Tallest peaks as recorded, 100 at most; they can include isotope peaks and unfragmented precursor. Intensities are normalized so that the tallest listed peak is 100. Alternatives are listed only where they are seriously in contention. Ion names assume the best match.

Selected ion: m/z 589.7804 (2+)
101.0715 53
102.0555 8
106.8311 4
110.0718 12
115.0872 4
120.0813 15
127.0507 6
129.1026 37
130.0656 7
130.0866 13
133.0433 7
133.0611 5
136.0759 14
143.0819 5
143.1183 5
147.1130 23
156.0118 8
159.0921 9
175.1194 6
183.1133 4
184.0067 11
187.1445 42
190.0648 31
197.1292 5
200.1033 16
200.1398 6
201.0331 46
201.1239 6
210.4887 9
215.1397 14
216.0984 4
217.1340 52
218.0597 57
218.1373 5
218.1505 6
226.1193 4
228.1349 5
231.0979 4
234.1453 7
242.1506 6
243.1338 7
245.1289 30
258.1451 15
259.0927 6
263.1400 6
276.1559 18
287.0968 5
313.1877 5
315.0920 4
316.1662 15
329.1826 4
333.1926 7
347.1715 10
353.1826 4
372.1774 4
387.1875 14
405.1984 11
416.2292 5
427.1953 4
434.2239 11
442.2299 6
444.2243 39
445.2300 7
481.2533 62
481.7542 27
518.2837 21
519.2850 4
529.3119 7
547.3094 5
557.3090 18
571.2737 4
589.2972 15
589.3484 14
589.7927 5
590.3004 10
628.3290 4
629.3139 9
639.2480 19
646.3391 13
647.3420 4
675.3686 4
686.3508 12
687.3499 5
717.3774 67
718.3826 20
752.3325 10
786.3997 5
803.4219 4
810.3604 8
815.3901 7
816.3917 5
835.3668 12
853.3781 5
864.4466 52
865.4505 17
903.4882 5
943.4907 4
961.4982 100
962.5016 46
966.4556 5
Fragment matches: 147.1130 y1, 276.1559 y2, 405.1984 y3, 518.2837 y4, 646.3391 y5, 717.3774 y6, 864.4466 y7, 961.4982 y8, 481.2533 y8^2, 218.0597 b2, 129.1026 y1-H2O, 130.0866 y1-NH3, 258.1451 y2-H2O, 387.1875 y3-H2O, 628.3290 y5-H2O, 629.3139 y5-NH3, 943.4907 y8-H2O, 190.0648 a2, 200.1033 AQ internal, 215.1397 IE-CO internal, 217.1340 PF-CO internal, 231.0979 EE-CO internal, 242.1506 QI internal, 243.1338 IE internal, 245.1289 PF internal, 259.0927 EE internal, 313.1877 AQI internal, 316.1662 PFA internal, 347.1715 FAQ internal, 372.1774 IEE internal, 442.2299 AQIE internal, 444.2243 PFAQ internal, 557.3090 PFAQI internal, 686.3508 PFAQIE internal, 101.0715 imm. Q, 102.0555 imm. E, 120.0813 imm. F, 133.0433 imm. C(cam), 218.1373 PF-CO internal 13C, 445.2300 PFAQ internal 13C, 481.7542 y8^2 13C, 519.2850 y4 13C, 647.3420 y5 13C, 687.3499 PFAQIE internal 13C, 718.3826 y6 13C, 865.4505 y7 13C, 962.5016 y8 13C
Interpretation: GC[+57.0215]PFAQIEEK (0.99)
PTMs: carbamidomethylation on C2; Formula: C51H79N13O17S; Monoisotopic mass: 1177.5438 Da; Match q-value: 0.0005; Measured neutral mass: 1177.546 Da; Residues the ladder does not order: G1-C2

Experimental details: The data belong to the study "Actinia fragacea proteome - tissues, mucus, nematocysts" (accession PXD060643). The material is from Actinia fragacea. Experimental condition: extract: SDT buffer protein extract, trypsin digest. The peptides come from proteins digested with trypsin. Setup: Q Exactive HF, HCD.